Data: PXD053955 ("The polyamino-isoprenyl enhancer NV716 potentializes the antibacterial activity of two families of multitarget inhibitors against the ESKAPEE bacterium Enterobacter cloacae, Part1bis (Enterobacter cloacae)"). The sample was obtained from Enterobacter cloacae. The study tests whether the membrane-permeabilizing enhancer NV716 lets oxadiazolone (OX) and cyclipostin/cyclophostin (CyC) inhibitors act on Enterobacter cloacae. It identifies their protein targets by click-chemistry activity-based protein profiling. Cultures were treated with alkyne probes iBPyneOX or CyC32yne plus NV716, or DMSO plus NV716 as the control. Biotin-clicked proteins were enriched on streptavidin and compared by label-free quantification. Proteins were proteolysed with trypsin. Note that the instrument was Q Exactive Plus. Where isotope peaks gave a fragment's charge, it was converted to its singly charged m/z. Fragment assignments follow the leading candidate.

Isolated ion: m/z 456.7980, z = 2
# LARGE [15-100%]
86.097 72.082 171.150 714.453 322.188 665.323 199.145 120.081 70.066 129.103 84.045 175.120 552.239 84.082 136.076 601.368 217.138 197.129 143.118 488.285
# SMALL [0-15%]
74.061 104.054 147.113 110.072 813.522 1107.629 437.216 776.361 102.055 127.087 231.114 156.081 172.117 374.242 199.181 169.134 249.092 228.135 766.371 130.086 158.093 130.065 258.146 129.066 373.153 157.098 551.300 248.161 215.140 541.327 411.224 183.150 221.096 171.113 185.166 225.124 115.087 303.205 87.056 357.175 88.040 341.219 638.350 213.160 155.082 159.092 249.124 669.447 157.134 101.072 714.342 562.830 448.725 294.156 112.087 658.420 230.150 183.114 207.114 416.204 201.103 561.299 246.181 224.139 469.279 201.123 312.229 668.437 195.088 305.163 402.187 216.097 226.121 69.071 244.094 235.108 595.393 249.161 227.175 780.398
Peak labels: 147.113 [y1 +K], 246.181 [y2 +V], 303.205 [y3 +G], 374.242 [y4 +A], 488.285 [y5 +N], 601.368 [y6 +L], 714.453 [y7 +L], 813.522 [y8 +V], 199.145 [b2 +VV], 312.229 [b3 +L], 129.103 [y1-H2O], 130.086 [y1-NH3], 171.150 [a2], 228.135 [int(AGV)], 341.219 [int(LLN)], 72.082 [Imm-V], 84.082 [Imm-K-NH3], 86.097 [Imm-L/I], 87.056 [Imm-N]
Proposed peptide: VVLLNAGVK (99%)
PTMs: none | Theoretical neutral mass: 911.5804 Da | Share of listed intensity explained: 45% | Stretches of unproven order: none